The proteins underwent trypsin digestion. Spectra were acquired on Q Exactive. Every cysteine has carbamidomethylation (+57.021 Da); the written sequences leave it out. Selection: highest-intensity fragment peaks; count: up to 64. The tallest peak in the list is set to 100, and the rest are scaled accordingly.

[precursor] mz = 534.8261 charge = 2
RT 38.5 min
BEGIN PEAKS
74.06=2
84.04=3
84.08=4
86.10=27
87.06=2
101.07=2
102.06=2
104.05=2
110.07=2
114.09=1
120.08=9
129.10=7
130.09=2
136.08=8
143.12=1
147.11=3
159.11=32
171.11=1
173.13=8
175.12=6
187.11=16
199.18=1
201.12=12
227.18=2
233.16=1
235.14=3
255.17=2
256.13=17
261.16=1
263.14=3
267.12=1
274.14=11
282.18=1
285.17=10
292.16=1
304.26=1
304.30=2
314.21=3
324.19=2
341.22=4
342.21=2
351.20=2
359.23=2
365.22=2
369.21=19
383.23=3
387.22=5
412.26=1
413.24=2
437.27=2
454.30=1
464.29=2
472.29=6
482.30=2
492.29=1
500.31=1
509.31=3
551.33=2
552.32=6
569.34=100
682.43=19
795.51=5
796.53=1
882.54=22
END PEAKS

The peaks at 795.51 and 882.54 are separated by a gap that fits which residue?
Measured gap 87.03 versus residue mass 87.03: a match to serine (S).

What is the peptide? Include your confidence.
SVSLLPPSLR [almost certain, 99%]

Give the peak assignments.
175.12 -> y1 | 472.29 -> y4 | 569.34 -> y5 | 285.17 -> y5²⁺ | 682.43 -> y6 | 795.51 -> y7 | 882.54 -> y8 | 187.11 -> b2 | 274.14 -> b3 | 387.22 -> b4 | 500.31 -> b5 | 551.33 -> y5-H2O | 552.32 -> y5-NH3 | 256.13 -> b3-H2O | 369.21 -> b4-H2O | 482.30 -> b5-H2O | 159.11 -> a2 | 359.23 -> a4 | 173.13 -> internal-SL-CO | 199.18 -> internal-LL-CO | 201.12 -> internal-SL | 227.18 -> internal-LL | 314.21 -> internal-SLL | 86.10 -> imm. L/I

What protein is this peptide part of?
Transmembrane protein (TGGT1_247520, S7V1J0), residues 218 to 227.

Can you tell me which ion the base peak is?
That peak, m/z 569.34, is y5: the last 5 residues (PPSLR), charge 1+.

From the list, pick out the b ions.
b2, b3, b4 and b5.

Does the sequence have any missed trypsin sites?
Missed sites: 0.